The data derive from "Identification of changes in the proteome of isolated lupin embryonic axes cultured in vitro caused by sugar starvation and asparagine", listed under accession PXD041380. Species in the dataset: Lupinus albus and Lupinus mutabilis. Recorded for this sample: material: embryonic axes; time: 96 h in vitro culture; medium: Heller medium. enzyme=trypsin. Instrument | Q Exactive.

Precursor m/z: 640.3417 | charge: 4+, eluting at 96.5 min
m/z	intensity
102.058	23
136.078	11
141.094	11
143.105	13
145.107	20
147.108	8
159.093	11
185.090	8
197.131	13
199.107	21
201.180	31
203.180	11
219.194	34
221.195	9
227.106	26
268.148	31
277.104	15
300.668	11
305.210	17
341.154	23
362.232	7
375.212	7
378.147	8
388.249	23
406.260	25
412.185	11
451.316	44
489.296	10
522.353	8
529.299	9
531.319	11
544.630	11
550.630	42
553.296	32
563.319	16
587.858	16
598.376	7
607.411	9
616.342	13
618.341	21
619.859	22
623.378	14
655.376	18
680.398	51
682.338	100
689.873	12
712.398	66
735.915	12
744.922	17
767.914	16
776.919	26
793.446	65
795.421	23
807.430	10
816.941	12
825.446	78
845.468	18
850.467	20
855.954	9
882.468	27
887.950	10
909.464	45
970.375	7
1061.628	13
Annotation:
whole tag 305.210
b1 406.260
internal PENA 412.185
y1 451.316
b2-CH4SO 489.296
y6-CH4SO(2+) 531.319
y11(3+) 550.630
b2 553.296
y6(2+) 563.319
y7-CH4SO(2+) 587.858
b3-CH4SO 618.341
y7(2+) 619.859
y8-CH4SO(2+) 623.378
y8(2+) 655.376
y9-CH4SO(2+) 680.398
b3 682.338
y9(2+) 712.398
y10-CH4SO(2+) 744.922
y10-H2O(2+) 767.914
y10(2+) 776.919
y11-CH4SO(2+) 793.446
b4 795.421
y11(2+) 825.446
b5-CH4SO 845.468
y12-CH4SO(2+) 850.467
y12(2+) 882.468
b5 909.464
y6-CH4SO 1061.628
Possible identities:
  [iTRAQ8plex]-TM[Oxidation]EINPENAIM[Oxidation]EELRK[iTRAQ8plex] (98%)
PTMs: an iTRAQ 8-plex tag on the N-terminus, oxidation on M2, oxidation on M11 and an iTRAQ 8-plex tag on K16 | Molecular formula: C94[13C]14H184N28[15N]2O36S2 | Monoisotopic mass: 2557.3341 Da | Mass error: +1.4 ppm | Explained intensity: 63% | Backbone bonds with an ion: 11 of 15 | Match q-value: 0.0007 | Order not shown by the fragments: M11-R15